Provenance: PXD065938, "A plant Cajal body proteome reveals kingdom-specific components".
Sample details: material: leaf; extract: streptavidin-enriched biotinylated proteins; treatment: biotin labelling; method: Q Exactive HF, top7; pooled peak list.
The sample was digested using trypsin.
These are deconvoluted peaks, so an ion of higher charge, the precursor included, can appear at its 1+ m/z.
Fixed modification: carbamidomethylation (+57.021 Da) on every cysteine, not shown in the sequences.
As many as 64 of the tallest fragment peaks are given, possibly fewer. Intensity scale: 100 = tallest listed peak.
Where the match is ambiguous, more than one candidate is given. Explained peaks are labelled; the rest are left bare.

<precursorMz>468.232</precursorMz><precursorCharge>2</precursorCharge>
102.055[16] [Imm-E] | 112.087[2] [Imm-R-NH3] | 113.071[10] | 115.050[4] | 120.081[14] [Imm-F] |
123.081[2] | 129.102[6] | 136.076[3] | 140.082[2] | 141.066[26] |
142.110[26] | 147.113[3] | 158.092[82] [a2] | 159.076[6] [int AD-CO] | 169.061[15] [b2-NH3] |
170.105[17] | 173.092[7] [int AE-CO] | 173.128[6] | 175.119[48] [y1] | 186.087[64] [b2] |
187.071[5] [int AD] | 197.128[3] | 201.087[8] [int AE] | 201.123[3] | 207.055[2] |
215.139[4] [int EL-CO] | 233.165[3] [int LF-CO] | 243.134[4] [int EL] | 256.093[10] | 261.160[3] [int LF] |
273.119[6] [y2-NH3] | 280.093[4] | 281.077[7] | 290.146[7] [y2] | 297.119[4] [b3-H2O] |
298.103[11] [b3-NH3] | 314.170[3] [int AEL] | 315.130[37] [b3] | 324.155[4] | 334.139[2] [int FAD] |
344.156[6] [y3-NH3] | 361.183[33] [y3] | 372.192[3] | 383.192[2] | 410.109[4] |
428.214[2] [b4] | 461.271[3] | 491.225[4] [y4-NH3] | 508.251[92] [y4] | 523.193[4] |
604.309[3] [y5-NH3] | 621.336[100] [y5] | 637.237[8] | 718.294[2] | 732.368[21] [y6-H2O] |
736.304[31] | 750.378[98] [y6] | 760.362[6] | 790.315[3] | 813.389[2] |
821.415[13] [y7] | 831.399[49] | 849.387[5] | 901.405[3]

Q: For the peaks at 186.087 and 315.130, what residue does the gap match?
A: The gap equals 129.043 and corresponds to glutamate (E), which has a residue mass of 129.043.

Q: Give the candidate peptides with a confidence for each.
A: NAELFADR
Confidence: very high

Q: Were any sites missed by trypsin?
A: Count: 0.

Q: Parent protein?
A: Protein SGT1 homolog (LOC104217483, A0A1U7VM66, Nicotiana sylvestris), residues 35 to 42; number of other genes with the same peptide: 6.

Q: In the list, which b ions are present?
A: b2, b3 and b4.